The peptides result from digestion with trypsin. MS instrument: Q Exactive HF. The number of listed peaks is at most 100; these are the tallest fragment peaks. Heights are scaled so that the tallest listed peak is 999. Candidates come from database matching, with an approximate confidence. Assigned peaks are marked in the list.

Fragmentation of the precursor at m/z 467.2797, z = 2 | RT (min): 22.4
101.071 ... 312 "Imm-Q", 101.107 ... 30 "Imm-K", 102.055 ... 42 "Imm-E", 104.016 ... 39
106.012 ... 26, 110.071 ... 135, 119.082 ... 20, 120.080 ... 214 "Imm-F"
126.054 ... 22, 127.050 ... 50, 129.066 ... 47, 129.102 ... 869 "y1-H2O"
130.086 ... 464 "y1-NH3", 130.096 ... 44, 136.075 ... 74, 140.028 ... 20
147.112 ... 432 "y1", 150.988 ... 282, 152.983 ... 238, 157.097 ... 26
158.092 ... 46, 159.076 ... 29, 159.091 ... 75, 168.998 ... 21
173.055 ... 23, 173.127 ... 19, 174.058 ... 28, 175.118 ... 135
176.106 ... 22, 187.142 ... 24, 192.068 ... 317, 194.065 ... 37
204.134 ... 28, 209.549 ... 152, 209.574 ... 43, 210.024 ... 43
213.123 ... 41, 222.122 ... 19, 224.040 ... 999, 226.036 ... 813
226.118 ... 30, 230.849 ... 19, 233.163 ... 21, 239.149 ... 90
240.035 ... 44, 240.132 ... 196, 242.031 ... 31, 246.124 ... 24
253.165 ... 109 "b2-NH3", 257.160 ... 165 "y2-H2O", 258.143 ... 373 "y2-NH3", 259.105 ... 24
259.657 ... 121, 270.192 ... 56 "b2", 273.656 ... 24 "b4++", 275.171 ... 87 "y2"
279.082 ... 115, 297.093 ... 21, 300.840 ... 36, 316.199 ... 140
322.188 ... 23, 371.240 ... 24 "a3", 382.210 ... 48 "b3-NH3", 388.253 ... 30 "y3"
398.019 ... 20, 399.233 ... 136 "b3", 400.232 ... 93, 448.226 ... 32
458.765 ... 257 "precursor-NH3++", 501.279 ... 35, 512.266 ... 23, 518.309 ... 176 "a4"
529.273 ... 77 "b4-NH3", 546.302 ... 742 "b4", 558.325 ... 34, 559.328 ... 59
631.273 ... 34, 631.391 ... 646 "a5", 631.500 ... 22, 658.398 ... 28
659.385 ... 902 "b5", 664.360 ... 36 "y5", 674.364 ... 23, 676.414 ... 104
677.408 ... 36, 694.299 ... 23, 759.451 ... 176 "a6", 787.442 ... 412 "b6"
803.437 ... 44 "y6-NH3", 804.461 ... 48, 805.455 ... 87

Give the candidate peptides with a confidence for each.
1) LREFIQK: very likely, 95%

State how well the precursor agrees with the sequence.
m/z calculated: 467.2795. Resulting error: +0.5 ppm.

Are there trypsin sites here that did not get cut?
1, namely after R2.